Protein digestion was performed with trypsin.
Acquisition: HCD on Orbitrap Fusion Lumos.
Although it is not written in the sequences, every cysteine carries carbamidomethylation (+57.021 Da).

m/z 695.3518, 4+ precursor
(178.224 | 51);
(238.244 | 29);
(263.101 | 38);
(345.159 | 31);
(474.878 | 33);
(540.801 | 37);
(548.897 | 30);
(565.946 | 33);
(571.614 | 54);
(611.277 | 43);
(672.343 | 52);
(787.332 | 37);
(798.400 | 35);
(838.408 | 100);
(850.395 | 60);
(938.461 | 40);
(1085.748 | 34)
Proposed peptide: FDFDKSVVKPNSYGDIKNLADFMK
Match probability: 90%
Also possible: none found
Chemical formula: C127H192N30O38S | Monoisotopic mass: 2777.3735 Da | Error: +1.7 ppm | Explained intensity: 46% | Bond coverage: 6 of 23 | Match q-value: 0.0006
Marked peaks:
  263.101 b2
  571.614 y15+++
  611.277 y5
  838.408 y7
  850.395 b15++
  938.461 b8